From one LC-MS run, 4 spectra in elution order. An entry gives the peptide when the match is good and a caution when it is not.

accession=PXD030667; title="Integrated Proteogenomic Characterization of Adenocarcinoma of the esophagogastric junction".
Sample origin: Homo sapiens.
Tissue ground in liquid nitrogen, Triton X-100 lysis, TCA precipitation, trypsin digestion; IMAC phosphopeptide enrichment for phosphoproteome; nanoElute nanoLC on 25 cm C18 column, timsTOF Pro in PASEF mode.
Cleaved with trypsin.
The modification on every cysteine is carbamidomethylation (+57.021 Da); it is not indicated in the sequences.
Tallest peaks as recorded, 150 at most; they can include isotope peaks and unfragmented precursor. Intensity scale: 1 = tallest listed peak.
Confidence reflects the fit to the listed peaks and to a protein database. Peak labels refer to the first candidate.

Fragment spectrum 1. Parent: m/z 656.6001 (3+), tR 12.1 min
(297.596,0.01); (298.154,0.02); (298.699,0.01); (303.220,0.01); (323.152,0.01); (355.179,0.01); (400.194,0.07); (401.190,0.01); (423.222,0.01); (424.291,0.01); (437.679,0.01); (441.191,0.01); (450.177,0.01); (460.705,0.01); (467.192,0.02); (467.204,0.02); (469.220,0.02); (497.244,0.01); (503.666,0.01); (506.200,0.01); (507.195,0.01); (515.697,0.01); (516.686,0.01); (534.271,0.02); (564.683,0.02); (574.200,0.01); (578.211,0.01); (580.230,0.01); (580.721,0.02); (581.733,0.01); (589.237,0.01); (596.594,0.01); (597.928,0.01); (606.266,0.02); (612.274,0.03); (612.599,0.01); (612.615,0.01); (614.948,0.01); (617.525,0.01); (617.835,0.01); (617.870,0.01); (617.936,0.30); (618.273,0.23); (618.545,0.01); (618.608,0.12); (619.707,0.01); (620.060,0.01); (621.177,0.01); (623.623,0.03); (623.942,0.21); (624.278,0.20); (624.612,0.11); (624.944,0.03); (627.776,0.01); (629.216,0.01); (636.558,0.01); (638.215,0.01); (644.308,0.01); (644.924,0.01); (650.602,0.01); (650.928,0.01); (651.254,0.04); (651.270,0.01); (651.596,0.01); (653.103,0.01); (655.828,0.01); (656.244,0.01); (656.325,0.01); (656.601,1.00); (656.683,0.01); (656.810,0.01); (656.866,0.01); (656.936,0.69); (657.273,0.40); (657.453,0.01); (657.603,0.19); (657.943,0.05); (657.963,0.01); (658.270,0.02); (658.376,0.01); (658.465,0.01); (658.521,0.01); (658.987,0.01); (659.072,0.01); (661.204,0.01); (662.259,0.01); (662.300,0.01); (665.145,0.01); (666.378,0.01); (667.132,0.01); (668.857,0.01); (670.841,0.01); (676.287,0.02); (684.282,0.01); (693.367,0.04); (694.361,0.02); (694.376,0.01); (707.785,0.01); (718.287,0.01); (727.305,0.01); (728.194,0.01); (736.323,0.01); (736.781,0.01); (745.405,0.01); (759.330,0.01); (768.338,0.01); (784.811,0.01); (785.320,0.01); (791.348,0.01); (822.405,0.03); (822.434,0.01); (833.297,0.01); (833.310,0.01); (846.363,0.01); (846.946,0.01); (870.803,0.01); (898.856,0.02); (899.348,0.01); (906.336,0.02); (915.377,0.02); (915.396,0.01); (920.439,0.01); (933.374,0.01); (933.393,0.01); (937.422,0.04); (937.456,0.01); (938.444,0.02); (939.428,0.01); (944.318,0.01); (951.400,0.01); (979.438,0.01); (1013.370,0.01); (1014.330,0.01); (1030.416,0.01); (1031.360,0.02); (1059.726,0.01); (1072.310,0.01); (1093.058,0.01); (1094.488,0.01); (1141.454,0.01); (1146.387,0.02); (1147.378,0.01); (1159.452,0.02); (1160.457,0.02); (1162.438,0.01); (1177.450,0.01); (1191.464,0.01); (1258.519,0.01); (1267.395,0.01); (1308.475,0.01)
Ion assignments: [(662.30, "y5"), (944.32, "y7 +S[Phospho]D"), (1031.36, "y8 +S"), (1146.39, "y9 +D"), (638.22, "y10^2+ +E"), (784.81, "y13^2+ +PPV"), (906.34, "y15^2+ +EN"), (400.19, "b3 +REN"), (497.24, "b4 +P"), (693.37, "b6 +PV"), (822.41, "b7 +E"), (937.42, "b8 +D"), (469.22, "b8^2+"), (1191.46, "b10 +SS[Phospho]"), (833.30, "b14^2+"), (644.31, "y5-H2O"), (759.33, "y6-H2O"), (846.36, "y7-H3PO4"), (933.39, "y8-H3PO4"), (1013.37, "y8-H2O"), (1014.33, "y8-NH3"), (467.20, "y8-H3PO4^2+"), (564.68, "y9-H2O^2+"), (1177.45, "y10-H3PO4"), (589.24, "y10-H3PO4^2+"), (629.22, "y10-H2O^2+"), (833.31, "y14-NH3^2+"), (460.71, "b8-NH3^2+"), (623.94, "parent-H3PO4^3+"), (650.60, "parent-H2O^3+"), (650.93, "parent-NH3^3+"), (656.60, "parent^3+"), (423.22, "internal PPVE"), (624.28, "parent-H3PO4^3+ 13C"), (624.61, "parent-H3PO4^3+ 13C2"), (624.94, "parent-H3PO4^3+ 13C3"), (694.38, "b6 13C"), (785.32, "y13^2+ 13C")]
Candidates, best first: {"RENPPVEDSS[Phospho]DEDDKR": "fairly high", "RENPPVEDS[Phospho]SDEDDKR": "very low"}
Bond coverage: 10 of 15
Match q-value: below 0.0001
From protein: Dolichyl-diphosphooligosaccharide--protein glycosyltransferase subunit STT3B (STT3B, Q8TCJ2)
Position in protein: 490-505
Order taken from the database: E2-N3, P5-V6, E12-D14, K15-R16

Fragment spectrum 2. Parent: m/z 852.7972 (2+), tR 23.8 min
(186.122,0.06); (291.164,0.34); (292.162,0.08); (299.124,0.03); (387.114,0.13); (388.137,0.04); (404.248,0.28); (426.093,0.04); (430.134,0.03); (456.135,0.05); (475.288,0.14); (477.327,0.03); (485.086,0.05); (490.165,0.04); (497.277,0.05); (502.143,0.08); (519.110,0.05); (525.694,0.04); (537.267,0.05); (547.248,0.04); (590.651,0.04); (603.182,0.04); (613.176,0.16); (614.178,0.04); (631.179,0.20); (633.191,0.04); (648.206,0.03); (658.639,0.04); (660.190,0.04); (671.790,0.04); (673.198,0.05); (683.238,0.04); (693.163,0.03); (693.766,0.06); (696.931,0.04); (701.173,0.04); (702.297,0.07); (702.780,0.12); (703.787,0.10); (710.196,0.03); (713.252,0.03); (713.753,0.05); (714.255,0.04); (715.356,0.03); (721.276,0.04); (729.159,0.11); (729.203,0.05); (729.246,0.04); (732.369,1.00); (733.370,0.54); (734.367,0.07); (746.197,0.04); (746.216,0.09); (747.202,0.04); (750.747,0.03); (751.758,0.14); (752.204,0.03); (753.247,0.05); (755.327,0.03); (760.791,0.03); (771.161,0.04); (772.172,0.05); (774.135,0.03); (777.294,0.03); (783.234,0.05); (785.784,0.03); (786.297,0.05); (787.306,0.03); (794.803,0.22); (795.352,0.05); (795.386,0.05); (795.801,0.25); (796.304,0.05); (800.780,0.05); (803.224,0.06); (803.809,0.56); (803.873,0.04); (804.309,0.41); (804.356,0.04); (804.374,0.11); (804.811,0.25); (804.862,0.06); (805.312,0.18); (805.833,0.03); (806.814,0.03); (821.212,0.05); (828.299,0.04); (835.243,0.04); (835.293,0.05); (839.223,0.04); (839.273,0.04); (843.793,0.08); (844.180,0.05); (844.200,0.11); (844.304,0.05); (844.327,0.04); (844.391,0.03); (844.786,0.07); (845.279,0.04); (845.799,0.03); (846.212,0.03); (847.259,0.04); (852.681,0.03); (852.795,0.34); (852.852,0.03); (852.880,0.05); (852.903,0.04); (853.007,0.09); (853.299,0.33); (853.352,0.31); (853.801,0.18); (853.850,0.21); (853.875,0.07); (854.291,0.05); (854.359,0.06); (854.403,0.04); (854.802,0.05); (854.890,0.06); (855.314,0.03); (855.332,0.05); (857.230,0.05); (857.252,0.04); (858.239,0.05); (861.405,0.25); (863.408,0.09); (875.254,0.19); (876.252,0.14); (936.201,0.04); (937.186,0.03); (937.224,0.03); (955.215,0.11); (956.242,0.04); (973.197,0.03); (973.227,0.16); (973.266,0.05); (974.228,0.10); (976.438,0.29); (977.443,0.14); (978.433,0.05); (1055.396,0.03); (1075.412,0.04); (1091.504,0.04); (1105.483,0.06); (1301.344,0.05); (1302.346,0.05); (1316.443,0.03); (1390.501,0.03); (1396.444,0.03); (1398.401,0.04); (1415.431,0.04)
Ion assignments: [(291.16, "y3 +SGK"), (404.25, "y4 +I"), (475.29, "y5 +A"), (732.37, "y7 +PC"), (861.41, "y8 +E"), (976.44, "y9 +D"), (1105.48, "y10 +E"), (751.76, "y13^2+ +DS[Phospho]D"), (485.09, "b4"), (729.16, "b6 +DE"), (844.18, "b7 +D"), (973.23, "b8 +E"), (1301.34, "b11 +PCA"), (186.12, "y2-H2O"), (844.39, "y8-NH3"), (702.78, "y13-H3PO4^2+"), (800.78, "y14-NH3^2+"), (387.11, "b4-H3PO4"), (502.14, "b5-H3PO4"), (631.18, "b6-H3PO4"), (746.22, "b7-H3PO4"), (875.25, "b8-H3PO4"), (955.22, "b8-H2O"), (1316.44, "b12-H3PO4"), (1396.44, "b12-H2O"), (803.81, "parent-H3PO4^2+"), (843.79, "parent-H2O^2+"), (852.80, "parent^2+"), (733.37, "y7 13C"), (734.37, "y7 13C2"), (804.31, "parent-H3PO4^2+ 13C"), (804.81, "parent-H3PO4^2+ 13C2"), (805.31, "parent-H3PO4^2+ 13C3"), (876.25, "b8-H3PO4 13C"), (974.23, "b8 13C"), (977.44, "y9 13C"), (1302.35, "b11 13C")]
Candidates, best first: {"SDDS[Phospho]DEDEPCAISGK": "fairly high"}
Bond coverage: 9 of 14
From protein: Rho GTPase-activating protein 7 (DLC1, Q96QB1)
Position in protein: 523-537
Order taken from the database: S1-D2, D3-S4, P9-C10, S13-K15

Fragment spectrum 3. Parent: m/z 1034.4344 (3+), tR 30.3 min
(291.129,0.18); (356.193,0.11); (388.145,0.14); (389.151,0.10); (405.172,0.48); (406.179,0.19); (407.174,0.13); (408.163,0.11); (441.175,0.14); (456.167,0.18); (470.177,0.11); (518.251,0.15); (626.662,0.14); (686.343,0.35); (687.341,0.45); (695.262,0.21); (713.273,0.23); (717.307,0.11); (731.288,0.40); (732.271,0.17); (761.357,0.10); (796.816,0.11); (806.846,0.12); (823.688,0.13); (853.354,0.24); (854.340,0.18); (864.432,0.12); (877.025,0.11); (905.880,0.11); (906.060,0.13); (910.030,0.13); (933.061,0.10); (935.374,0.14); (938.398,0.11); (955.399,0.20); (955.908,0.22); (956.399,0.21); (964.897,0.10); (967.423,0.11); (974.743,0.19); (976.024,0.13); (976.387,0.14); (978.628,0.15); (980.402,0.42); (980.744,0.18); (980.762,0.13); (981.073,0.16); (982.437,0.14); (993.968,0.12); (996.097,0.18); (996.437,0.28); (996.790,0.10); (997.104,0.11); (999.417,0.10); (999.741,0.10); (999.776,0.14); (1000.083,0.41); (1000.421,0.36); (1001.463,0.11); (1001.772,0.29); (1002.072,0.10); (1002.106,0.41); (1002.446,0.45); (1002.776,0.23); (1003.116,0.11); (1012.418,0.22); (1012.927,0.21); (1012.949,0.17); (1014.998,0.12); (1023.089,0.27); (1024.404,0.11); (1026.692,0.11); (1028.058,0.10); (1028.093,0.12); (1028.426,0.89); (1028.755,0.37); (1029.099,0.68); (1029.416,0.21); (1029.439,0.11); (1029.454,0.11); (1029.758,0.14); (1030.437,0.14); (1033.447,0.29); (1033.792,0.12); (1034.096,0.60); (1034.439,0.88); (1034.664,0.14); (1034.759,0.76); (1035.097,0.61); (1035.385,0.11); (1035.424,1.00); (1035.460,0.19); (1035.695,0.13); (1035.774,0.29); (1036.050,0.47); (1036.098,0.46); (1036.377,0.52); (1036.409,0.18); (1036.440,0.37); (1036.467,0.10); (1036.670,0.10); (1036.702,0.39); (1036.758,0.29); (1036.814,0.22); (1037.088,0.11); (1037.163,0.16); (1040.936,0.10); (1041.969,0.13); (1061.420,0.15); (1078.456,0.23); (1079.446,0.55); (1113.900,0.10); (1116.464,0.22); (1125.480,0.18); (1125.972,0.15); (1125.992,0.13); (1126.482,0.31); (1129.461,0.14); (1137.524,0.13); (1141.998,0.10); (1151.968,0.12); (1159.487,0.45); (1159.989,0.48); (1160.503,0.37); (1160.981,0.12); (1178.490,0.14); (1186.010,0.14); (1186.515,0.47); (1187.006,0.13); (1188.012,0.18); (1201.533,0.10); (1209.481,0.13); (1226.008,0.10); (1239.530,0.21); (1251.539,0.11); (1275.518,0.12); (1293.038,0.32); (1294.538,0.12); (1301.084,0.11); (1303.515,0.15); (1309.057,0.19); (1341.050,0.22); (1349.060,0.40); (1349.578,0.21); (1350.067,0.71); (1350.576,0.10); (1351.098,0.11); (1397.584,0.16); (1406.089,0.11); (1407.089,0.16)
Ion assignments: [(291.13, "y3 +QGS"), (405.17, "y4 +N"), (518.25, "y5 +L"), (686.34, "y7 +PA"), (853.35, "y8 +S[Phospho]"), (1078.46, "y11 +GPA"), (1186.01, "y24^2+"), (731.29, "b7"), (1303.52, "b13"), (905.88, "b18^2+"), (955.40, "b19^2+ +V"), (1012.42, "b20^2+ +N"), (1040.94, "b21^2+ +G"), (1349.06, "b27^2+"), (1406.09, "b28^2+ +N"), (388.15, "y4-NH3"), (1061.42, "y11-NH3"), (1201.53, "y25-H3PO4^2+"), (713.27, "b7-H2O"), (1116.46, "b23-NH3^2+"), (1159.49, "b24-H3PO4^2+"), (1397.58, "b28-NH3^2+"), (1001.77, "parent-H3PO4^3+"), (1028.43, "parent-H2O^3+"), (1034.44, "parent^3+"), (356.19, "internal LNQ"), (955.91, "b19^2+ 13C"), (1002.11, "parent-H3PO4^3+ 13C"), (1002.45, "parent-H3PO4^3+ 13C2"), (1002.78, "parent-H3PO4^3+ 13C3"), (1012.93, "b20^2+ 13C"), (1028.76, "parent-H2O^3+ 13C"), (1159.99, "b24-H3PO4^2+ 13C")]
Candidates, best first: {"EQAEGSEPTSGTEGPEHSVNGPAS[Phospho]PALNQGS": "fairly high"}
Bond coverage: 11 of 30
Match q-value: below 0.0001
From protein: Receptor-type tyrosine-protein phosphatase C (PTPRC, P08575)
Position in protein: 1276-1306
Order taken from the database: E1-E7, P8-E13, G14-S18, P22-A23, P25-A26, Q29-S31

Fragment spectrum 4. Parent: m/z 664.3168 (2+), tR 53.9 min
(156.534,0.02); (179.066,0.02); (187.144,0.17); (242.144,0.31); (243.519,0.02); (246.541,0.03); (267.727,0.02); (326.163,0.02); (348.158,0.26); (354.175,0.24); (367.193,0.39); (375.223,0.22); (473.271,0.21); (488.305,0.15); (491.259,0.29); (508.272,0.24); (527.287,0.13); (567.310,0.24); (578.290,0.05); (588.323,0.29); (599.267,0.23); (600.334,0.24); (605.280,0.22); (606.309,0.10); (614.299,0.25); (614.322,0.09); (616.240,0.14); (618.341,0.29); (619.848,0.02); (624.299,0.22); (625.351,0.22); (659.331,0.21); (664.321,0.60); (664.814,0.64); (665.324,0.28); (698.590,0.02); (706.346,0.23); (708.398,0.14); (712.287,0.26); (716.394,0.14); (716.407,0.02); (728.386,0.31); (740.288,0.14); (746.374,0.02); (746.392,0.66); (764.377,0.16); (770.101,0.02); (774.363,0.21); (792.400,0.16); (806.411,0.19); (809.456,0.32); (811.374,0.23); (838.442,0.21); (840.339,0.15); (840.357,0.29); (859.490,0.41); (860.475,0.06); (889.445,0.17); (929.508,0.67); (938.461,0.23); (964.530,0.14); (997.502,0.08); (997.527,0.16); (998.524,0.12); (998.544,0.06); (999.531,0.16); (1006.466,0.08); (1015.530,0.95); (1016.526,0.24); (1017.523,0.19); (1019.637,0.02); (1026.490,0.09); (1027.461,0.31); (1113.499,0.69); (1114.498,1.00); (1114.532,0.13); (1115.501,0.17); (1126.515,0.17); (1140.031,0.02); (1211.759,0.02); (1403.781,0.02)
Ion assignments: [(375.22, "y3 +VEK"), (488.31, "y4 +I"), (746.39, "y6 +EE"), (859.49, "y7 +L"), (1026.49, "y8 +S[Phospho]"), (1113.50, "y9 +S"), (840.34, "b7"), (600.33, "y5-NH3"), (728.39, "y6-H2O"), (1015.53, "y9-H3PO4"), (508.27, "y9-H3PO4^2+"), (605.28, "y10-NH3^2+"), (187.14, "a2"), (664.32, "parent^2+"), (1016.53, "y9-H3PO4 13C"), (1017.52, "y9-H3PO4 13C2")]
Candidates, best first: {"TISS[Phospho]LEEIVEK": "medium", "TIS[Phospho]SLEEIVEK": "very low"}
From protein: Transmembrane protein 192 (TMEM192, Q8IY95)
Position in protein: 227-237